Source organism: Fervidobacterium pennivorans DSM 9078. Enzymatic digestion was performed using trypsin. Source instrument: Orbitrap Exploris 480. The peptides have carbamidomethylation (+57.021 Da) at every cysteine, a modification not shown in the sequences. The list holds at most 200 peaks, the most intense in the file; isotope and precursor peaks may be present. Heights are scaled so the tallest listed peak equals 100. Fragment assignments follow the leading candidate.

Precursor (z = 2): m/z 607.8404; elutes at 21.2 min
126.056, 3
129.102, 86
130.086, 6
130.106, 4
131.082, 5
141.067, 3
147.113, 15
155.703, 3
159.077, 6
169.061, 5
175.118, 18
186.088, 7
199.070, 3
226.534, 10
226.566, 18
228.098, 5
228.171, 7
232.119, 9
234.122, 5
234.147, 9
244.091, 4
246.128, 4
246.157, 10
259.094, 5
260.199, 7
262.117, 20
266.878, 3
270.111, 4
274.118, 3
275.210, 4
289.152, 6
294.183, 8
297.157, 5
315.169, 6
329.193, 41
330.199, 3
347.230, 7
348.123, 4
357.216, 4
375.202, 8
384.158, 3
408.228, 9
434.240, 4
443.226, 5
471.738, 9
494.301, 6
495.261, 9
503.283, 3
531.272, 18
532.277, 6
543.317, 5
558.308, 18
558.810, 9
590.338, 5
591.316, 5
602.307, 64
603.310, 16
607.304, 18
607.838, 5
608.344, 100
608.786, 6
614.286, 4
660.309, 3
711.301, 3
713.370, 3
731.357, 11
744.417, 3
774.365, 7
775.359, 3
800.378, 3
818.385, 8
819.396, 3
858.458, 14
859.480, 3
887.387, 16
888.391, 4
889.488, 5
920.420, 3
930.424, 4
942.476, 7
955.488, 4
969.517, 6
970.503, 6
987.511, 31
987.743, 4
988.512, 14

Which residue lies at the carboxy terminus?
Lysine [K].

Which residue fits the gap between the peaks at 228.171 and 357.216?
A difference of 129.045 is observed; it matches glutamate (E), residue mass 129.043.

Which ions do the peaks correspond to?
129.102 y1-H2O+, 130.086 y1-NH3+, 130.106 y1-H2O+ isotope, 147.113 y1+, 228.171 b2+, 260.199 y2+, 357.216 b3+, 503.283 y4+, 558.308 y9++, 558.810 y9++ isotope, 607.838 prec++, 955.488 b8+, 987.511 y8+, 988.512 y8+ isotope

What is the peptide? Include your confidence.
VKENLQNEIK (confidence 0.99)

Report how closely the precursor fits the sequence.
The calculated m/z comes out at 607.8406, for an error of -0.3 ppm.

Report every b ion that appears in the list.
b2, b3 and b8.

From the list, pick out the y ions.
y1, y2, y4, y8 and y9.